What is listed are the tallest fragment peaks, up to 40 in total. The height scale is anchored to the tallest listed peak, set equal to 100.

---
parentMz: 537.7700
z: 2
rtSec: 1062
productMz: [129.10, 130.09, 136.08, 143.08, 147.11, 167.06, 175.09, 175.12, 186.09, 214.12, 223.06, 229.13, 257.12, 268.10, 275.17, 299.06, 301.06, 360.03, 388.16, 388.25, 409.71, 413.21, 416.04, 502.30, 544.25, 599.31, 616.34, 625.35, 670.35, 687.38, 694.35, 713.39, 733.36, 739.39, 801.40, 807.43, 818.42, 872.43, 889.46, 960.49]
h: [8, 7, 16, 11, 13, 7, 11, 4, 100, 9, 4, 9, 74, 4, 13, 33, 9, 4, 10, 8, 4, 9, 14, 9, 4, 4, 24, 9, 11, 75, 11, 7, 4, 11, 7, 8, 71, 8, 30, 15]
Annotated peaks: y1-H2O 129.10; y1-NH3 130.09; int(AA) 143.08; y1 147.11; b2 186.09; a3 229.13; b3 257.12; y2 275.17; b4 388.16; y3 388.25; y7^2 409.71; int(ANNL) 413.21; y4 502.30; y5-NH3 599.31; y5 616.34; y6-NH3 670.35; y6 687.38; y7 818.42; y8-NH3 872.43; y8 889.46; y9 960.49
Best match: [Carbamyl]-AAAMANNLQK
Confidence: 0.99
Other possibilities: none found
Mods: carbamylation on the N-terminus
Formula: C43H75N15O15S
Theoretical neutral mass: 1073.5288 Da
Source protein: RNA-binding protein 39 (RBM39, Q14498)
Species: Homo sapiens
Residues the ladder does not order: none

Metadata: The sample material stems from Homo sapiens. Digestion enzyme: trypsin. The method of fragmentation was HCD.